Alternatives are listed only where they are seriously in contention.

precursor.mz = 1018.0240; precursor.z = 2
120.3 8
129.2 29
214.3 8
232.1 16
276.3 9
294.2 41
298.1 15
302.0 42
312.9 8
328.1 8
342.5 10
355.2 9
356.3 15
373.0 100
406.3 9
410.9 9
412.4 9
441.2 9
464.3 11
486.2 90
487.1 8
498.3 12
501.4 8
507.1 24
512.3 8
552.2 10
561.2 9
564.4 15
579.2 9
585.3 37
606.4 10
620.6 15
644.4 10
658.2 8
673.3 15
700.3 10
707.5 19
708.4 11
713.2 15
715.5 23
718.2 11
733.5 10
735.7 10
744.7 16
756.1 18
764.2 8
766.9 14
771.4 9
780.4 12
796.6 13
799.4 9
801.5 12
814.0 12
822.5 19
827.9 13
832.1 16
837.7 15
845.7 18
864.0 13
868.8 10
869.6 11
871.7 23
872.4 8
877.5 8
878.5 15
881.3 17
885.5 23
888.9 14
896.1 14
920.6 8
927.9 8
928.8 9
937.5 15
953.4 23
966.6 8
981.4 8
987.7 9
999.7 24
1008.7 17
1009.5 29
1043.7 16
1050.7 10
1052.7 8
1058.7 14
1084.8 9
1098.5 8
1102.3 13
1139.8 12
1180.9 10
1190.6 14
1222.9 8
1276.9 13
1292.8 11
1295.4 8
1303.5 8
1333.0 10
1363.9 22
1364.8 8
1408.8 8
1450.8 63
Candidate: (fo)-TDGALVSANKLDDTVNVFK, 90%
Mods: formylation on the N-terminus | Chemical formula: C88H143N23O32 | Calculated monoisotopic mass: 2034.0269 Da | Error: +3.2 ppm | Bonds covered: 14 of 18 | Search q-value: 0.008 | Measured neutral mass: 2034.033 Da | Order not fixed by the main ion series: T1-D2, N9-K10, N16-V17, F18-K19
Annotated peaks:
294.2,y2
507.1,y4
606.4,y5
707.5,y6
822.5,y7
937.5,y8
1050.7,y9
1292.8,y11
1363.9,y12
1450.8,y13
832.1,y15²⁺
896.1,y17²⁺
302.0,b3
373.0,b4
486.2,b5
585.3,b6
1098.5,b11
129.2,y1-H2O
276.3,y2-H2O
920.6,y8-NH3
355.2,b4-H2O
644.4,a7
715.5,a8 or b14²⁺
487.1,b5 13C
708.4,y6 13C
1364.8,y12 13C

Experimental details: Sample species: Methylorubrum extorquens PA1. Sample details: strain: PA1; material: bacterial cells. Enzyme used for proteolysis: trypsin. Peptides were fragmented with HCD and the spectra were recorded on Orbitrap Fusion. Fragments were measured at unit resolution, so match them within 0.5 m/z.